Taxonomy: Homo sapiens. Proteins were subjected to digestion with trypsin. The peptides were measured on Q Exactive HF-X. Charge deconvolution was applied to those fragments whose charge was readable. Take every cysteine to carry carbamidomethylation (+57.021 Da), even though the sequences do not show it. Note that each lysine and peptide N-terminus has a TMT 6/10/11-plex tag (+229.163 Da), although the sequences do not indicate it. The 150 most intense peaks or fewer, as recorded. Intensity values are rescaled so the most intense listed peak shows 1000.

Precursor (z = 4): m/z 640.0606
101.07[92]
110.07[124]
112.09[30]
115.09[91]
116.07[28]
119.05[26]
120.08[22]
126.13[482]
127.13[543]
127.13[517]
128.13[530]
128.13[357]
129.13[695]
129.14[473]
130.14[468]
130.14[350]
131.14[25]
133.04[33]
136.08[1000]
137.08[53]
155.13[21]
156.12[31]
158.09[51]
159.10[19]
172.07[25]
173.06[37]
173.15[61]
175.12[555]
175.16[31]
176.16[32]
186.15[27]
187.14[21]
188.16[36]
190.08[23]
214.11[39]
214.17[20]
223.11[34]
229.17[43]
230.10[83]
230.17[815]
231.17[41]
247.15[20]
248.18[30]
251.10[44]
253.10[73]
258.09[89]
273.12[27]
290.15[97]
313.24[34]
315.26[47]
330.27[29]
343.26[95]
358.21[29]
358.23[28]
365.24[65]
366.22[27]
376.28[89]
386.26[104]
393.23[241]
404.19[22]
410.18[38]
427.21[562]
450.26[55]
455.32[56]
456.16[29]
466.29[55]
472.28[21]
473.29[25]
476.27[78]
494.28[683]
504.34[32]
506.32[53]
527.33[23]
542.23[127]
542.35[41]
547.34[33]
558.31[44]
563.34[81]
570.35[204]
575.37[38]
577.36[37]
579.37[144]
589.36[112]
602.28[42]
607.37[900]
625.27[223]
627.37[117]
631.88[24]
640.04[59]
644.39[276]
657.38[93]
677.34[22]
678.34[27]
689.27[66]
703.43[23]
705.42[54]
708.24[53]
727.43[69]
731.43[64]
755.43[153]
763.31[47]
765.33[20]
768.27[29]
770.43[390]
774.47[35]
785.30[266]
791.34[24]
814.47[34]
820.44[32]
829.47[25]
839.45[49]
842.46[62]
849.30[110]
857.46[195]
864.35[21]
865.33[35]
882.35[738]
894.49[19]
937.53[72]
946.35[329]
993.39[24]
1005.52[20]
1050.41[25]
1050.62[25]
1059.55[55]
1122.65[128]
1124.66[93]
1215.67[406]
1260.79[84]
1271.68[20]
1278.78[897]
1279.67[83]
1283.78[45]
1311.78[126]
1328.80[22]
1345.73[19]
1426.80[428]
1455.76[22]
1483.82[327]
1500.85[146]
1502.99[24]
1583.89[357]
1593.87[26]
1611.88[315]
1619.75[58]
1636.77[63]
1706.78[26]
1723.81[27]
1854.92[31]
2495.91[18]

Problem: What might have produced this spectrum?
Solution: YTIYSPKDGQPCM[Oxidation]DHDR
Certainty: 0.99

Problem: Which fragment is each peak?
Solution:
  175.12 y1
  290.15 y2
  427.21 y3
  214.11 y3++
  542.23 y4
  689.27 y5
  849.30 y6
  946.35 y7
  393.23 b1
  494.28 b2
  607.37 b3
  770.43 b4
  857.46 b5
  1311.78 b7
  1426.80 b8
  1483.82 b9
  1611.88 b10
  158.09 y1-NH3
  273.12 y2-NH3
  410.18 y3-NH3
  625.27 y5-CH4SO
  785.30 y6-CH4SO
  882.35 y7-CH4SO
  1636.77 y12-CH4SO
  1723.81 y13-CH4SO
  476.27 b2-H2O
  589.36 b3-H2O
  839.45 b5-H2O
  1593.87 b10-H2O
  365.24 a1
  466.29 a2
  579.37 a3
  829.47 a5
  1283.78 a7
  1583.89 a10
  173.06 int DG
  223.11 int YS-CO
  230.10 int PC-CO
  251.10 int YS
  258.09 int PC
  455.32 int PK
  473.29 int KD
  542.35 int SPK
  570.35 int PKD
  627.37 int PKDG
  657.38 int SPKD
  705.42 int YSPK
  755.43 int PKDGQ
  101.07 imm. Q
  110.07 imm. H
  112.09 imm. R-NH3
  133.04 imm. C(cam)
  136.08 imm. Y
  230.17 whole tag
  126.13 reporter ion
  127.13 reporter ion
  127.13 reporter ion
  128.13 reporter ion
  128.13 reporter ion
  129.13 reporter ion
  129.14 reporter ion
  130.14 reporter ion
  130.14 reporter ion
  131.14 reporter ion
  137.08 imm. Y isotope
  231.17 whole tag isotope

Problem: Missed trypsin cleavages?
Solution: Missed after K7; count 1.

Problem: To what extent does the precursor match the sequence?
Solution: Theory gives m/z 640.0608; the error is then -0.4 ppm.